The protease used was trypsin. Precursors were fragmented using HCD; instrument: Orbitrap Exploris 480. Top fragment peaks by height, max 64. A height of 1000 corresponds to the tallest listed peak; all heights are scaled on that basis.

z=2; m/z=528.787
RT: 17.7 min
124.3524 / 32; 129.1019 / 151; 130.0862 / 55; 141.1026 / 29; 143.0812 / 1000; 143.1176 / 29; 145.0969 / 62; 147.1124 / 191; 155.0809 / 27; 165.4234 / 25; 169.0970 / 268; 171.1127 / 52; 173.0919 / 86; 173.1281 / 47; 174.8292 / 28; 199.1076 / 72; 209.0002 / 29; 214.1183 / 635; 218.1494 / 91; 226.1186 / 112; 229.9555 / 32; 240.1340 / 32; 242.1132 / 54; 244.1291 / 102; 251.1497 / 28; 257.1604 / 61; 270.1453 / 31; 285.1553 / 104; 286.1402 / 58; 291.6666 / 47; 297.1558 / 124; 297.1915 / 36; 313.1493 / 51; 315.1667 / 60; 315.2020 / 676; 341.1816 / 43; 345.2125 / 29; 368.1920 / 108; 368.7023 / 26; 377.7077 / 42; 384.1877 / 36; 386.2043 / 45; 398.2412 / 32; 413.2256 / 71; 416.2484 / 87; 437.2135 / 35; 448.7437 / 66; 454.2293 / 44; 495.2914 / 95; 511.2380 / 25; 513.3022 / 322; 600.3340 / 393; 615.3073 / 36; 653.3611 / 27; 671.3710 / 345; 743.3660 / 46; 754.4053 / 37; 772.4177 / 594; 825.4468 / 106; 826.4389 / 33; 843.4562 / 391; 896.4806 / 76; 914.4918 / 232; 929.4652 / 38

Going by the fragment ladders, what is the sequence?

The precursor, m/z 528.787 with charge state 2+, has neutral mass 1055.559 Da.

From a start of water plus a proton (19.018), the y ions read from the C-terminal end:
y1 147.1124: +128.0946 = K
y2 218.1494: +71.0370 = A
y3 315.2020: +97.0526 = P
y4 416.2484: +101.0464 = T
y5 513.3022: +97.0538 = P
y6 600.3340: +87.0318 = S
y7 671.3710: +71.0370 = A
y8 772.4177: +101.0467 = T
y9 843.4562: +71.0385 = A
y10 914.4918: +71.0356 = A
Subtract the last y ion from the whole peptide (MH+): 142.07 = maybe A + A

b ladder, read from the N-terminal end, beginning with a proton (1.007):
b2 143.0812: +142.0739 = maybe A + A
b3 214.1183: +71.0371 = A
b4 285.1553: +71.0370 = A
b5 386.2043: +101.0490 = T

Together the steps give <142.0739>AATASPTPAK, with each open stretch written as its mass.

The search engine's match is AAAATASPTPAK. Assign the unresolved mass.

The gap of 142.0739 is AA, calculated 142.074.
Whole peptide: calculated 1055.561 Da, measured 1055.559.

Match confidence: firm
Fragment assignments: 143.0812 b2; 315.2020 y3; 214.1183 b3; 772.4177 y8; 600.3340 y6; 843.4562 y9; 671.3710 y7; 513.3022 y5; 169.0970 int(PA); 914.4918 y10; 147.1124 y1; 129.1019 y1-H2O; 226.1186 int(AAT-H2O); 368.1920 b5-H2O; 825.4468 y9-H2O; 285.1553 b4; 244.1291 int(AAT); 495.2914 y5-H2O; 218.1494 y2; 416.2484 y4; 173.0919 int(AT); 896.4806 y10-H2O; 199.1076 int(PT); 413.2256 y9-H2O^2; 448.7437 y10-H2O^2; 145.0969 int(AT-CO); 257.1604 a4; 315.1667 int(AAAT); 286.1402 int(SPT); 130.0862 y1-NH3; 171.1127 int(PT-CO); 291.6666 y6-H2O^2; 386.2043 b5; 377.7077 y8-H2O^2; 754.4053 y8-H2O; 297.1915 y3-H2O; 398.2412 y4-H2O; 270.1453 int(TPA); 141.1026 int(PA-CO); 155.0809 int(AT-H2O); 653.3611 y7-H2O